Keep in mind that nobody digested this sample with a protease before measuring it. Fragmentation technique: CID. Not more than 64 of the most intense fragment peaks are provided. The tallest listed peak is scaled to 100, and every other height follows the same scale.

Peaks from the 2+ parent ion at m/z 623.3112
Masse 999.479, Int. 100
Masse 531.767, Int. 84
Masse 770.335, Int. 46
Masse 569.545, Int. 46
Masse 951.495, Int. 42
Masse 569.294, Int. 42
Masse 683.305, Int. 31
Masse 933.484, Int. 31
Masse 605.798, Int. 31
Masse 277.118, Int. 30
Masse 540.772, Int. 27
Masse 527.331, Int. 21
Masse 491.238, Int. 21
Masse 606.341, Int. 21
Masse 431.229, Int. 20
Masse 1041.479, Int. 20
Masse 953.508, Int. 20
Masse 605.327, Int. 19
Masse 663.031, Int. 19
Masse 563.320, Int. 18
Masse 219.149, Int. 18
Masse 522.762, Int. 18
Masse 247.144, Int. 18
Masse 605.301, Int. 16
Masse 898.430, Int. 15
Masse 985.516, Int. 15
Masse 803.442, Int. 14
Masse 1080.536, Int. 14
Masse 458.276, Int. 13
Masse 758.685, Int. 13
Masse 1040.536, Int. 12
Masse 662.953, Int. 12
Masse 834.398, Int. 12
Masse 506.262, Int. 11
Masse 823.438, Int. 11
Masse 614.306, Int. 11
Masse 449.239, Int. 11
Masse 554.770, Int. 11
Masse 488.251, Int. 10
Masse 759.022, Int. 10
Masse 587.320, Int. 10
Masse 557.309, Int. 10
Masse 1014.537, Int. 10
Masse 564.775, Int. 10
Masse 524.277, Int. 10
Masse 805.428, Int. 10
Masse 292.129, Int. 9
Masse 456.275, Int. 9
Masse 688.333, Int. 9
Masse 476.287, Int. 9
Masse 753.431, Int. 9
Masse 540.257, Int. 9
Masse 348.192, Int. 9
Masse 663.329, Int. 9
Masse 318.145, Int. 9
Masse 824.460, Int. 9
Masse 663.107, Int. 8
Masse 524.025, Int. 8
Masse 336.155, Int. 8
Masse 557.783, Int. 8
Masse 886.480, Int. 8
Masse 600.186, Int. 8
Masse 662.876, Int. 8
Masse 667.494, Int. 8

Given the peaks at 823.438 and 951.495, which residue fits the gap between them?
A difference of 128.057 is observed; it matches glutamine (Q), residue mass 128.059.

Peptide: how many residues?
Its length is 10 residues.

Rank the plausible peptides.
1. VFTKSPYQEF [firm]

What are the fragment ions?
a2 219.149
b2 247.144
y2-H2O 277.118
YQ internal 292.129
b3 348.192
b4-H2O 458.276
b4 476.287
y8-H2O²⁺ 491.238
b9-H2O²⁺ 531.767
b9²⁺ 540.772
b5 563.320
y9-H2O²⁺ 564.775
precursor-H2O²⁺ 614.306
y5 683.305
y6 770.335
b7-H2O 805.428
b7 823.438
y7 898.430
b8-H2O 933.484
b8 951.495
y8 999.479
b9 1080.536

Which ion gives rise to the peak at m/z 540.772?
The ion at m/z 540.772 is b9²⁺, corresponding to the first 9 residues (VFTKSPYQE), charge 2+.

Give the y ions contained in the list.
y5, y6, y7 and y8.